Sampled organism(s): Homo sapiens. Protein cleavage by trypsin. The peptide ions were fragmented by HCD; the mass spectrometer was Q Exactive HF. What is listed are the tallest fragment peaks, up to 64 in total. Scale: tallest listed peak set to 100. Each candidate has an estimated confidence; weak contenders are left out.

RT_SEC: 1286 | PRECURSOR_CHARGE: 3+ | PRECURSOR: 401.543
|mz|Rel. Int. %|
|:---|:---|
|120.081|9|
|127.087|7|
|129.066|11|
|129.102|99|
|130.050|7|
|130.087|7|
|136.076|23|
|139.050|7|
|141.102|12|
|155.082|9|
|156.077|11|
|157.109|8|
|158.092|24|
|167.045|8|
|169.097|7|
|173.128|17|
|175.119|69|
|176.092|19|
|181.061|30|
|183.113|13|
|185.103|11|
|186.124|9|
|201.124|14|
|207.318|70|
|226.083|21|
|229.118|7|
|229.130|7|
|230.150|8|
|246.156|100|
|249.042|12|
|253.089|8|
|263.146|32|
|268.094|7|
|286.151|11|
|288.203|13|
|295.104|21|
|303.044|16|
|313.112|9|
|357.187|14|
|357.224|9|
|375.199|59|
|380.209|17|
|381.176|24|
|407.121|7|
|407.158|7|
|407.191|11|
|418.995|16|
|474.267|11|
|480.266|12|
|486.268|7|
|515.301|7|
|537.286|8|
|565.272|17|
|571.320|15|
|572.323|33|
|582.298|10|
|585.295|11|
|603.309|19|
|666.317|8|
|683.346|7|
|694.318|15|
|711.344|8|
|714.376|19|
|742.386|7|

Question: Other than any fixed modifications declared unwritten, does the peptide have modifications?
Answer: No modification to report.

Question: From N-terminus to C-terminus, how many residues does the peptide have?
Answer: The peptide is 10 residues long.

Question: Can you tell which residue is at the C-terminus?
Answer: Arginine, i.e. R.

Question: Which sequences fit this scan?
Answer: ENSLREVEAR (confidence 99%)

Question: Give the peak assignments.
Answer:
175.119	y1
246.156	y2
375.199	y3
474.267	y4
603.309	y5
380.209	y6^2
480.266	y8^2
537.286	y9^2
157.109	y1-H2O
158.092	y1-NH3
229.130	y2-NH3
357.187	y3-H2O
585.295	y5-H2O
742.386	y6-NH3
226.083	b2-H2O
313.112	b3-H2O
582.298	b5-H2O
711.344	b6-H2O
357.224	int. SLR
486.268	int. SLRE

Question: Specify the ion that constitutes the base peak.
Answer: m/z 246.156 = y2; the last 2 residues (AR), charge 1+.

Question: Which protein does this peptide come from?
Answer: Keratin, type I cytoskeletal 18 (KRT18, P05783), residues 321 to 330.

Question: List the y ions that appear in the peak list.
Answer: y1, y2, y3, y4, y5, y6, y8 and y9.